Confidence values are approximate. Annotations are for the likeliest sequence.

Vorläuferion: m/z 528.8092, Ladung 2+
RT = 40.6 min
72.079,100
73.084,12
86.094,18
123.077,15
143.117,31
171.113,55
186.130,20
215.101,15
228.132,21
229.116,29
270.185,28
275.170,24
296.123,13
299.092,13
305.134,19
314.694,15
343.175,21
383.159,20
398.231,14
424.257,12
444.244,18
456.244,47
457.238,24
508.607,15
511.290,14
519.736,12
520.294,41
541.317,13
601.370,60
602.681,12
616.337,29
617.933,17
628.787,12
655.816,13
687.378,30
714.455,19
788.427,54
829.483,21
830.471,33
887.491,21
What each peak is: y2 +QK 275.170, y6 601.370, y7 +L 714.455, y8 +D 829.483, b3 +GAV 228.132, b5 +DL 456.244, precursor-NH3++ 520.294, imm. V 72.079, imm. L/I 86.094, imm. V 13C 73.084
Top candidate: GAVDLGVAVQK
Match probability: 0.90
Mods: none
Elemental formula: C46H81N13O15
Backbone bonds with an ion: 4 of 10
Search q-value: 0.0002
Neutral mass: 1055.604 Da

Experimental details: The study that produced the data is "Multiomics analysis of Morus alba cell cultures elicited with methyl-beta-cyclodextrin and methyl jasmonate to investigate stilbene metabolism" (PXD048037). Sample species: Morus alba. Experimental condition: material: suspension culture cells; extract: total protein, phenol extraction, tryptic digest; treatment: control (unelicited); time: 24 h. Enzyme: trypsin. Instrument: 6550 iFunnel Q-TOF LC/MS (fragmentation by CID).